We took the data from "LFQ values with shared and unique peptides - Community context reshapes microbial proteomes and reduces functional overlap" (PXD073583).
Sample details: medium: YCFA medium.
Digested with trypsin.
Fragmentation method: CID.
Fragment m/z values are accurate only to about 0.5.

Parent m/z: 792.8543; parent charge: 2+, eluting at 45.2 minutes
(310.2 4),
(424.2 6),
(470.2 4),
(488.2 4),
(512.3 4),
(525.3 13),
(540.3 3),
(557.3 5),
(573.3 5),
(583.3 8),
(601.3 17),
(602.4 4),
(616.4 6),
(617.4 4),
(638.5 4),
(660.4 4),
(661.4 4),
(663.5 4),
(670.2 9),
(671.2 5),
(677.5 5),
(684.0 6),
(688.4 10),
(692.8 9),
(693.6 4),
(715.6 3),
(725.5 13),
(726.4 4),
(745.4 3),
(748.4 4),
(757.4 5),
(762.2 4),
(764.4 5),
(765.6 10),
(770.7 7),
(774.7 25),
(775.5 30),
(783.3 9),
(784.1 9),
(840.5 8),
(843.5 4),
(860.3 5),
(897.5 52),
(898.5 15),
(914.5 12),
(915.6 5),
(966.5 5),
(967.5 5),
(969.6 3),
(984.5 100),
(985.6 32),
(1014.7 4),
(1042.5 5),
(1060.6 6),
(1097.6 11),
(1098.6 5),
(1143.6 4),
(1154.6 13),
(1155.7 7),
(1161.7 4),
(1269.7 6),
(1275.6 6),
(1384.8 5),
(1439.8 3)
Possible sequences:
1. AEDN[Deamidated]GLSGDSLTNYK (0.98)
Formula: C65H101N17O29
Matched intensity: 69%
Protein match: RND family efflux transporter, MFP subunit (SAMN02745229_03661, A0A1M6E4U2)
Species: Butyrivibrio fibrisolvens
Explained peaks:
y2: 310.2
y3: 424.2
b5-H2O: 470.2
b5: 488.2
y4: 525.3
a6: 573.3
b6-H2O: 583.3
b6: 601.3
b6 13C: 602.4
y5: 638.5
a7: 660.4
b7: 688.4
y13++: 692.8
y6: 725.5
y6 13C: 726.4
b8: 745.4
y14++: 757.4
prec-H2O++: 784.1
y7: 840.5
b9: 860.3
y8: 897.5
y8 13C: 898.5
y9-H2O: 966.5
y9: 984.5
y9 13C: 985.6
b11-H2O: 1042.5
b11: 1060.6
y10: 1097.6
y10 13C: 1098.6
b12-H2O: 1143.6
y11: 1154.6
y11 13C: 1155.7
b12: 1161.7
y12: 1269.7
b13: 1275.6
y13: 1384.8